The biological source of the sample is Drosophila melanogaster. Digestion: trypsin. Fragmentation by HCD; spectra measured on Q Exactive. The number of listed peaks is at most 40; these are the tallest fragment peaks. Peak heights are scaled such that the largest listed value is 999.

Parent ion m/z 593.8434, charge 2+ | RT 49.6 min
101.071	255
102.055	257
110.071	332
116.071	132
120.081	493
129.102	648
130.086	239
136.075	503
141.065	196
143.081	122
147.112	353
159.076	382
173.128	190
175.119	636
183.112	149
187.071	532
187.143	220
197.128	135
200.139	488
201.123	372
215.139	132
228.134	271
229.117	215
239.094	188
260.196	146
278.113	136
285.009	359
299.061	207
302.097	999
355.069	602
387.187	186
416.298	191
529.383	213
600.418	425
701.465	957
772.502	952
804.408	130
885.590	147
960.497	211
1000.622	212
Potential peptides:
#1 GEDLATAILKR | near certain, 99%
Elemental formula: C51H91N15O17; Theoretical neutral mass: 1185.6717 Da; Precursor error: +0.4 ppm; Source protein: Transitional endoplasmic reticulum ATPase TER94 (TER94, Q7KN62); Organism: Drosophila melanogaster; Order taken from the database: G1-E2, L9-K10
Fragment ions:
b3	302.097
y6	701.465
y7	772.502
y1	175.119
b2	187.071
y5	600.418
a2	159.076
int DL-CO	201.123
imm E	102.055
int DL	229.117
y4	529.383
y9	1000.622
y3	416.298
y8	885.590